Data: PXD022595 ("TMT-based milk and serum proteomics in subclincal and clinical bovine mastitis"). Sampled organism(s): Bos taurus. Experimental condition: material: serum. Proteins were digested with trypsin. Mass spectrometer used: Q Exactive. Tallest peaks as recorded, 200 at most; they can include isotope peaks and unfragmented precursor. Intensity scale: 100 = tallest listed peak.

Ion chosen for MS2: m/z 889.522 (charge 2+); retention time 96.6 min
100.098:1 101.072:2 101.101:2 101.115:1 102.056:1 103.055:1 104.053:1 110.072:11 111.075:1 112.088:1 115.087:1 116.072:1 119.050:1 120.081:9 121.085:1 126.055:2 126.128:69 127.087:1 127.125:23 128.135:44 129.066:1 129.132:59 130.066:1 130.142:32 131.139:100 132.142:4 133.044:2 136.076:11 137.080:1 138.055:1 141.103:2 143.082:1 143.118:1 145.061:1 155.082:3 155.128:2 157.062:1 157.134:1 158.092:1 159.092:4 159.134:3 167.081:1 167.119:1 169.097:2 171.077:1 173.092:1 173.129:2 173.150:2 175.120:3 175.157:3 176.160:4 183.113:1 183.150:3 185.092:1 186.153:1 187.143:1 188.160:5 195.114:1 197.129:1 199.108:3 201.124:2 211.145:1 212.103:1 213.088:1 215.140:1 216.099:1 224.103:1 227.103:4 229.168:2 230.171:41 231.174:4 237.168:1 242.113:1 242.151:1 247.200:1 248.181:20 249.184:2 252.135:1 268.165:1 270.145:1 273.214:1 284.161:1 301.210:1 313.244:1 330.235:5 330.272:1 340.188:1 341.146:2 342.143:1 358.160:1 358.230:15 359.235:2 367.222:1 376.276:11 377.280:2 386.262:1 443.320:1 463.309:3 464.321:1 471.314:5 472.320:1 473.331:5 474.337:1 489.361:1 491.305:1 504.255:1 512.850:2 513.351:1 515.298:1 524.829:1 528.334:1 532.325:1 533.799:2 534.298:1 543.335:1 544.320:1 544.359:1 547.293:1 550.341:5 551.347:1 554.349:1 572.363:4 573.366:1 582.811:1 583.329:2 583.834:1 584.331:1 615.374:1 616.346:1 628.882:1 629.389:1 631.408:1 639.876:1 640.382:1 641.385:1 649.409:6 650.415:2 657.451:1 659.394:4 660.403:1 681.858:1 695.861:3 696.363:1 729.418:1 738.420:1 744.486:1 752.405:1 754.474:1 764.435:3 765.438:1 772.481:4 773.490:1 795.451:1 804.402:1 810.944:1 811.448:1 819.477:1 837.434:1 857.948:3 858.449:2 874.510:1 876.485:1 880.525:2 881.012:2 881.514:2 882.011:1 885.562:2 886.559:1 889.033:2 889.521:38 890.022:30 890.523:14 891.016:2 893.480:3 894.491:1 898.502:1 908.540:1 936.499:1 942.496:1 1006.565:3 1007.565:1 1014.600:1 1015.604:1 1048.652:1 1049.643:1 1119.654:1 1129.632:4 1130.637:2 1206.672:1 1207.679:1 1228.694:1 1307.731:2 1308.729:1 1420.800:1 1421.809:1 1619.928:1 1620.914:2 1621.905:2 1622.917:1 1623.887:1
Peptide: (tmt)-QLTSLLEDVSSK(tmt) - 99%
Modified residues: a TMT 6/10/11-plex tag on the N-terminus and a TMT 6/10/11-plex tag on K12
Elemental formula: C72[13C]8H138N16[15N]2O26
Calculated monoisotopic mass: 1777.0239 Da
Matched intensity: 72%
Bond coverage: 11 of 11
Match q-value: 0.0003
Protein: Afamin (AFM, G3MYZ3)
Taxon: Bos taurus
Precursor neutral mass: 1777.029 Da
Residues whose order the peaks leave open: none
Peak labels: 376.276 y1, 463.309 y2, 550.341 y3, 649.409 y4, 764.435 y5, 893.480 y6, 1006.565 y7, 1119.654 y8, 1206.672 y9, 1307.731 y10, 1420.800 y11, 358.230 b1, 471.314 b2, 572.363 b3, 659.394 b4, 772.481 b5, 885.562 b6, 1014.600 b7, 1129.632 b8, 1228.694 b9, 554.349 b3-H2O, 641.385 b4-H2O, 754.474 b5-H2O, 330.235 a1, 443.320 a2, 744.486 a5, 881.012 p-NH3++, 889.521 p++, 358.160 int(LED), 101.072 imm Q, 102.056 imm E, 230.171 whole tag, 126.128 reporter, 127.125 reporter, 128.135 reporter, 129.132 reporter, 130.142 reporter, 131.139 reporter, 132.142 reporter iso1, 231.174 whole tag iso1, 359.235 b1 iso1, 377.280 y1 iso1, 472.320 b2 iso1, 551.347 y3 iso1, 573.366 b3 iso1, 650.415 y4 iso1, 660.403 b4 iso1, 765.438 y5 iso1, 773.490 b5 iso1, 881.514 p-NH3++ iso1, 882.011 p-NH3++ iso2, 886.559 b6 iso1, 890.022 p++ iso1, 890.523 p++ iso2, 891.016 p++ iso3, 894.491 y6 iso1, 1007.565 y7 iso1, 1015.604 b7 iso1, 1130.637 b8 iso1, 1207.679 y9 iso1, 1308.729 y10 iso1, 1421.809 y11 iso1